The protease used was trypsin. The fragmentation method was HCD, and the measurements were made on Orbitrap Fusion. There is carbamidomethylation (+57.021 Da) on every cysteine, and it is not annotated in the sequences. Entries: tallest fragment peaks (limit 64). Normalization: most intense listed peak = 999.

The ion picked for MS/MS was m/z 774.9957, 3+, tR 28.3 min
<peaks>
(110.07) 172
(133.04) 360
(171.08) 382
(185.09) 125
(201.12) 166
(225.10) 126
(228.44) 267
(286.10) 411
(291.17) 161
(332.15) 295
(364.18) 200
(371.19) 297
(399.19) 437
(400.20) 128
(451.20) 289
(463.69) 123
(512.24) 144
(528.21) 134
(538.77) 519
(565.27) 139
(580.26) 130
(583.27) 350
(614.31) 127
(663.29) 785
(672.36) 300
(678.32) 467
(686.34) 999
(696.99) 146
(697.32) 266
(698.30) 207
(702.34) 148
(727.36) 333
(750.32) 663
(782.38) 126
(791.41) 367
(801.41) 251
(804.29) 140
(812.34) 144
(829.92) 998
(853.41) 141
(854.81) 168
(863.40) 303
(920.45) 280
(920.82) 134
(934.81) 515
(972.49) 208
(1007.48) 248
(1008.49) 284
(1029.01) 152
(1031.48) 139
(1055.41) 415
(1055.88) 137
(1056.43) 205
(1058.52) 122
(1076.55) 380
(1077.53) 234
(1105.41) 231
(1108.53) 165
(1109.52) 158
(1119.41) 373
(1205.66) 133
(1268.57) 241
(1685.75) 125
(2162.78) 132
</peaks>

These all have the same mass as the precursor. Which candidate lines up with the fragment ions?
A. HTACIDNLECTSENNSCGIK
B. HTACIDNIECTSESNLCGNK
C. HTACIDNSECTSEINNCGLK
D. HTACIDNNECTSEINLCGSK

D; HTACIDNNECTSEINLCGSK.

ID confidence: almost certain, 99%
Annotated peaks: [(110.07, "immonium H"), (133.04, "immonium C(cam)"), (291.17, "y3"), (451.20, "y4"), (463.69, "b8(2+)"), (528.21, "b9(2+)"), (583.27, "b5"), (678.32, "y6"), (698.30, "b6"), (791.41, "y7"), (812.34, "b7"), (920.45, "y8"), (1007.48, "y9"), (1008.49, "y9 iso1"), (1055.41, "b9"), (1108.53, "y10"), (1268.57, "y11")]